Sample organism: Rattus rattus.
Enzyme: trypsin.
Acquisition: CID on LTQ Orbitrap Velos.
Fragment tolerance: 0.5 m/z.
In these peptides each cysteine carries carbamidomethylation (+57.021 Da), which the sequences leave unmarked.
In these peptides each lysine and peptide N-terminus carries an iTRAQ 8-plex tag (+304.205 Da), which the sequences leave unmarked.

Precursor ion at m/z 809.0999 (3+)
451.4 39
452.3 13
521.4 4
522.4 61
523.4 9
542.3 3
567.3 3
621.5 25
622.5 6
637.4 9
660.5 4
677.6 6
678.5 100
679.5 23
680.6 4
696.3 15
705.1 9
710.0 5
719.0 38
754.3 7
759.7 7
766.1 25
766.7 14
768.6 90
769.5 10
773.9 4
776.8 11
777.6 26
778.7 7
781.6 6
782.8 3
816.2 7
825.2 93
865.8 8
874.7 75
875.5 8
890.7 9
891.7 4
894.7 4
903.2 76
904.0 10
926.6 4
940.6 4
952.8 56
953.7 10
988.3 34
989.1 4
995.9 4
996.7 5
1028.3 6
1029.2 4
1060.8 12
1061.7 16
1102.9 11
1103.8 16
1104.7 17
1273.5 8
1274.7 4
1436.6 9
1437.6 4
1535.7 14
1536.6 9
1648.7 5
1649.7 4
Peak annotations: 451.4 y1 +K, 522.4 y2 +A, 621.5 y3 +V, 678.5 y4 +G, 777.6 y5 +V, 890.7 y6 +L, 754.3 b4, 940.6 b6 +GE, 1273.5 b8 +DW(+31.99), 637.4 b8++, 1436.6 b9 +Y, 719.0 b9++, 1535.7 b10 +V, 768.6 b10++, 1648.7 b11 +L, 825.2 b11++, 874.7 b12++ +V, 903.2 b13++ +G, 952.8 b14++ +V, 988.3 b15++ +A, 660.5 y4-H2O, 521.4 b2-H2O, 710.0 b9-H2O++, 816.2 b11-H2O++, 523.4 y2 isotope, 622.5 y3 isotope, 679.5 y4 isotope, 778.7 y5 isotope, 891.7 y6 isotope, 1274.7 b8 isotope, 1437.6 b9 isotope, 1536.6 b10 isotope, 1649.7 b11 isotope
Proposed sequence: FSNTGEDW(+31.99)YVLVGVAK
ID confidence: strong
Also possible: none close
Modifications: dioxidation on W8; Precursor error: -0.3 ppm; Share of listed intensity explained: 76%; Bond coverage: 10 of 15; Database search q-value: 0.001; Precursor neutral mass: 2424.278 Da; Order not fixed by the main ion series: F1-T4, G5-E6, D7-W8